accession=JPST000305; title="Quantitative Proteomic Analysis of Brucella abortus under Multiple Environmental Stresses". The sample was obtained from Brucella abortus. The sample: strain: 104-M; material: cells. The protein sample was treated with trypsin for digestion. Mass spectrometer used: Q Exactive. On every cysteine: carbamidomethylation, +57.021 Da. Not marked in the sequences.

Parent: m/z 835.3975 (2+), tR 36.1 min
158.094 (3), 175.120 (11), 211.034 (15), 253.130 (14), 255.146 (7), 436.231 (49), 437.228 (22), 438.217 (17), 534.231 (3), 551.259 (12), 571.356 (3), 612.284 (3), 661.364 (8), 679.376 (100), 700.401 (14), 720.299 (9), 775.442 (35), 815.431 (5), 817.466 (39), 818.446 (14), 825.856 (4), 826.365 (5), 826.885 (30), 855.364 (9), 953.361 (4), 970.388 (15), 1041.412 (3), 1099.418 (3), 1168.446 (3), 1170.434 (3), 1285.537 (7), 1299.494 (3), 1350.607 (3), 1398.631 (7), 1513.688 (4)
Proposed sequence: RYYEQDDESVLPR
Confidence: 0.99
Modifications: none; Formula: C72H108N20O26; Calculated mass: 1668.7744 Da; Precursor error: +3.6 ppm; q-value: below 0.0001; Protein's organism: Brucella abortus; Observed mass: 1668.780 Da; Order taken from the database: Y3-E4, Q5-D6, S9-V10
Marked peaks: y1 175.120 | y5 571.356 | y6 700.401 | y7 815.431 | y11 1350.607 | y12 1513.688 | b4 612.284 | b6 855.364 | b7 970.388 | b8 1099.418 | b10 1285.537 | b11 1398.631 | y1-NH3 158.094 | y2-NH3 255.146 | b7-NH3 953.361 | b9-H2O 1168.446 | p-NH3^2 826.885